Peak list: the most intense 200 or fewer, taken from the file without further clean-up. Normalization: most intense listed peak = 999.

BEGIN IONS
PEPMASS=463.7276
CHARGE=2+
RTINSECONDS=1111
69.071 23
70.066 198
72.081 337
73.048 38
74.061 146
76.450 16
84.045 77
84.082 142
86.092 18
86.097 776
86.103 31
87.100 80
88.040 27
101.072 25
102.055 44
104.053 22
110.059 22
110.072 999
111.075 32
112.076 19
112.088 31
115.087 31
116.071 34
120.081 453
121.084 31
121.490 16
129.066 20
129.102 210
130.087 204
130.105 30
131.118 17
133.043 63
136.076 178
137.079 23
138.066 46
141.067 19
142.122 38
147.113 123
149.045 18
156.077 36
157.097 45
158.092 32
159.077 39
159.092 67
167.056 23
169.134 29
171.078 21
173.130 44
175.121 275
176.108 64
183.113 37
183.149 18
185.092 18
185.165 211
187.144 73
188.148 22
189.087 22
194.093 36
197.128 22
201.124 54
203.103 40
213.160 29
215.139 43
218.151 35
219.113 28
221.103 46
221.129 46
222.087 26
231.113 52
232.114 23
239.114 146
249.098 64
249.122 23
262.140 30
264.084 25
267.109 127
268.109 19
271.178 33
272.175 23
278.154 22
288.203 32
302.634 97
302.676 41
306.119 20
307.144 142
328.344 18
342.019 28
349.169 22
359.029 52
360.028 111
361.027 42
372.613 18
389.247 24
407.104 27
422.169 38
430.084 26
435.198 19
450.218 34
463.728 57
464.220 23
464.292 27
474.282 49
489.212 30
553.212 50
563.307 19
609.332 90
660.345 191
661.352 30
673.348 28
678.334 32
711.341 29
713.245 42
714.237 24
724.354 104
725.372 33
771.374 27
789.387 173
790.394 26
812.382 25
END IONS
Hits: {"HEGEWLR": "99%"}
Modifications: none; Formula: C41H59N13O12; Monoisotopic mass: 925.4406 Da; Cleavages seen: 5 of 6; Protein: Family C2 unassigned peptidase (C02 family) (EmuJ_000319100, A0A068XZA3); Species: Echinococcus multilocularis
Peak annotations: 84.045: imm E-H2O, 86.097: imm L/I, 87.100: imm L/I isotope, 102.055: imm E, 110.072: imm H, 111.075: imm H isotope, 112.088: imm R-NH3, 158.092: y1-NH3, 159.092: imm W, 175.121: y1, 239.114: a2, 249.098: b2-H2O, 267.109: b2, 268.109: b2 isotope, 271.178: y2-NH3, 288.203: y2, 306.119: b3-H2O, 463.728: prec++, 474.282: y3, 660.345: y5, 661.352: y5 isotope, 771.374: y6-H2O, 789.387: y6, 790.394: y6 isotope

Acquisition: Sample organism: Echinococcus multilocularis. Conditions of this sample: material: metacestode vesicle tissue; method: nanoLC C18, Q Exactive, data-dependent label-free. enzyme=trypsin. Fragmentation = HCD.